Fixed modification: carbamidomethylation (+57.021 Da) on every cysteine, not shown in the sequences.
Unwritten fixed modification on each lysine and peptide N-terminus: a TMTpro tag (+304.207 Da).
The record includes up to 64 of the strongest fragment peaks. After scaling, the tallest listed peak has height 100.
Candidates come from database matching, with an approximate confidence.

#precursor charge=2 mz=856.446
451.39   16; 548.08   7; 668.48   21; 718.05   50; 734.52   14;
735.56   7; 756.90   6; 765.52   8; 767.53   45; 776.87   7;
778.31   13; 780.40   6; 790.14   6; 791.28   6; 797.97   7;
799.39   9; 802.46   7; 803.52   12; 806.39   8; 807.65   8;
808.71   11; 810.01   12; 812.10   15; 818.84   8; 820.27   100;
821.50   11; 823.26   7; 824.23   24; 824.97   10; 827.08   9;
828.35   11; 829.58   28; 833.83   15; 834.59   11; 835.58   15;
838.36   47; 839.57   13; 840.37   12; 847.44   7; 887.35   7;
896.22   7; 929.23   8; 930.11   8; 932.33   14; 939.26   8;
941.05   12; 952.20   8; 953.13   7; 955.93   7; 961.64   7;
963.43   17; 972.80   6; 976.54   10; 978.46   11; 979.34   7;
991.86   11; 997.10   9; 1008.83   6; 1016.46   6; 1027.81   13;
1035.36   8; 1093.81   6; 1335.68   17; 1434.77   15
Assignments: 767.53 = y7; 824.23 = y8 +G; 978.46 = y10 +GP; 734.52 = b4; 1335.68 = b11; 1434.77 = b12 +V; 806.39 = y8-18; 847.44 = prec-18^2+; 735.56 = b4 isotope; 979.34 = y10 isotope
Peptide call: CVAVGPGGYAVVVC
Confidence: fair, 80%
Other candidates: something unlisted [speculative, 20%]
Neutral mass: 1710.877 Da

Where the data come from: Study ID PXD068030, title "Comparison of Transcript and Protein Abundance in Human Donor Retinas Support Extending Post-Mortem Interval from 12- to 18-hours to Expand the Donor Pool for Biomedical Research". The sample derives from Homo sapiens. The sample: material: retina (macular punch inferior to fovea); mixed in multiplex: post-mortem interval 12 h and 18 h, 7 donors; fraction: high pH fraction 24% acetonitrile. The digest was prepared with trypsin. Mass spectrometer: Orbitrap Eclipse. Fragmentation method: CID. Fragment masses are of low resolution, good to about 0.5 m/z.